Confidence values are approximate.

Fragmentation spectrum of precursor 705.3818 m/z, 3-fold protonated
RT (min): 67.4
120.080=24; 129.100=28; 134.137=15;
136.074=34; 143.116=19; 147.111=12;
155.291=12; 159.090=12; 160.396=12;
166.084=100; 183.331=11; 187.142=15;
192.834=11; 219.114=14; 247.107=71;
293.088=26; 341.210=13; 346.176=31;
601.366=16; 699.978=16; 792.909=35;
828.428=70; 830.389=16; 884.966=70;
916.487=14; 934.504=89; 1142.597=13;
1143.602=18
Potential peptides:
- VM(ox)VLAATNRPSELDEAILR - 90%
Elemental formula: C90H156N26O30S
Monoisotopic mass: 2113.1201 Da
Precursor error: +1.6 ppm
Matched intensity: 52%
Bond coverage: 6 of 18
Observed mass: 2113.124 Da
Fragment matches:
219.114	a2
247.107	b2
346.176	b3
601.366	y5
792.909	y14++
828.428	y15++
884.966	y16++
934.504	y17++
1142.597	y10
1143.602	y10 isotope

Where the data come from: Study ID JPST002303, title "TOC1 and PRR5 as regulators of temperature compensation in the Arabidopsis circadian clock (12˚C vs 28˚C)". In terms of species, the sample is from Arabidopsis thaliana. The peptides result from digestion with trypsin. Instrument: Orbitrap Exploris 480 (fragmentation by HCD).